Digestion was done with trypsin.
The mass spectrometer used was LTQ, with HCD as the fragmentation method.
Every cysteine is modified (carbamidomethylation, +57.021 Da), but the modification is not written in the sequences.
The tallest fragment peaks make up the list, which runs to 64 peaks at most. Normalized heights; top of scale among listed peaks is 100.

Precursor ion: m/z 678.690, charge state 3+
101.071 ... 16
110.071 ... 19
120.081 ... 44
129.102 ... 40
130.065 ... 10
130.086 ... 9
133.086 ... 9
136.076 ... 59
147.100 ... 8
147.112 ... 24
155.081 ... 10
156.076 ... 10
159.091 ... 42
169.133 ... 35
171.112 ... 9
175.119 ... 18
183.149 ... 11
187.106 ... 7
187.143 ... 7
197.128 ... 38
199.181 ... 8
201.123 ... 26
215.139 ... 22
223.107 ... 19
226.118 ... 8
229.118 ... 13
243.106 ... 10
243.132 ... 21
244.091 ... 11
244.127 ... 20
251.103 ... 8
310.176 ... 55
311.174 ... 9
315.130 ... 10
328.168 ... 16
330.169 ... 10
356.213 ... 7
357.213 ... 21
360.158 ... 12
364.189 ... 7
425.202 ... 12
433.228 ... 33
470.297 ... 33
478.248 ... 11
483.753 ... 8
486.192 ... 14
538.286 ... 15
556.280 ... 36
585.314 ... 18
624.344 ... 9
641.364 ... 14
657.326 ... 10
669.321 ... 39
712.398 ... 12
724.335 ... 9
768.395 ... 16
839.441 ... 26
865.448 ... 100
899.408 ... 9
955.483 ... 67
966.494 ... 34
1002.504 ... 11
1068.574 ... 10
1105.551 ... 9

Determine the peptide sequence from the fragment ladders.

Precursor: m/z 678.690; charge: 3+; neutral mass: 2033.048 Da.

y series read C-terminus first; origin at water plus a proton (19.018):
y1 147.112: +128.094 = K
y2 310.176: +163.064 = Y
y3 425.202: +115.026 = D
y4 538.286: +113.084 = L/I
y5 669.321: +131.035 = M
y6 768.395: +99.074 = V
y7 865.448: +97.053 = P
y8 966.494: +101.046 = T
Whole peptide (MH+) minus the last y ion: 1067.56 = residues not identified by this step

The b series is read from the N-terminus and starts from a proton (1.007):
b2 244.127: +243.120 = possibly D + K, or G + W, or R + S (order not shown)
b3 357.213: +113.086 = L/I
b4 470.297: +113.084 = L/I
b6 641.364: +171.067 = possibly G + N (order not shown)
b7 712.398: +71.034 = A
b9 955.483: +243.085 = possibly D + Q, or E + N, or G + W (order not shown)
b10 1068.574: +113.091 = L/I

Together the steps give [243.120]LL[171.067]A[243.085]LTPVMLDYK, with each open stretch written as its mass. Read L as L or I.

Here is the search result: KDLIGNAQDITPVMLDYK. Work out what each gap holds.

- KD: calculated 243.122, observed 243.120
- GN: calculated 171.064, observed 171.067
- QD: calculated 243.086, observed 243.085
Total: 2033.050 Da calculated, 2033.048 Da from the precursor.

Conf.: 99%
Peak labels: 147.112 = y1; 310.176 = y2; 425.202 = y3; 538.286 = y4; 669.321 = y5; 768.395 = y6; 865.448 = y7; 433.228 = y7^2; 966.494 = y8; 483.753 = y8^2; 244.127 = b2; 357.213 = b3; 470.297 = b4; 641.364 = b6; 712.398 = b7; 955.483 = b9; 478.248 = b9^2; 1068.574 = b10; 585.314 = b11^2; 129.102 = y1-H2O; 130.086 = y1-NH3; 226.118 = b2-H2O; 169.133 = int PV-CO; 171.112 = int IG; 187.143 = int IT-CO; 197.128 = int PV; 201.123 = int DL-CO; 215.139 = int IT; 229.118 = int DL; 243.106 = int GNA; 244.091 = int QD; 315.130 = int AQD; 328.168 = int PVM; 360.158 = int MLD; 556.280 = int PVMLD; 101.071 = imm Q; 136.076 = imm Y